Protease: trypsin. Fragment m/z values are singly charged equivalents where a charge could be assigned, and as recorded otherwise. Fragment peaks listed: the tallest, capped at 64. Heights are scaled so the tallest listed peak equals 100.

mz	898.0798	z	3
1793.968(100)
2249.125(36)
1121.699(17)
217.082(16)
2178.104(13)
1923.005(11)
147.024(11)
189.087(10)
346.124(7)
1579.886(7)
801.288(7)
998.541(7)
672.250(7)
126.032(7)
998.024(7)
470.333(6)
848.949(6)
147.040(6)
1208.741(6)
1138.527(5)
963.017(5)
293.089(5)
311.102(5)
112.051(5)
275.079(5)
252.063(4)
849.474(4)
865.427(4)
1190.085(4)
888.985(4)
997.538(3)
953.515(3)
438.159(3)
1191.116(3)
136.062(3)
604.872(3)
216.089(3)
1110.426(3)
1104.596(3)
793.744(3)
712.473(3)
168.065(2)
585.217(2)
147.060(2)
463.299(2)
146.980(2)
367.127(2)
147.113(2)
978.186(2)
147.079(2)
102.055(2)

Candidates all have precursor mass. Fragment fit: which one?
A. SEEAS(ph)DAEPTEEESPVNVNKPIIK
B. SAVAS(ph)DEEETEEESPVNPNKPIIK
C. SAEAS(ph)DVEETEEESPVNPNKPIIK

Candidate A: SEEAS(ph)DAEPTEEESPVNVNKPIIK. For the b and y ions, the match counts are 14 for A, 3 for B and 3 for C.

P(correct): 99%
Peak labels:
  102.055 E immonium
  147.113 y1
  189.087 a2
  217.082 b2
  346.124 b3
  463.299 y8²⁺
  470.333 y4
  604.872 y11²⁺
  672.250 b7-H3PO4
  712.473 y6
  801.288 b8-H3PO4
  848.949 y15²⁺
  865.427 prec-H3PO4³⁺
  997.538 y18²⁺
  1121.699 y10
  1138.527 y20²⁺
  1208.741 y11
  1793.968 y16
  1923.005 y17
  2178.104 y20-H3PO4
  2249.125 y21-H3PO4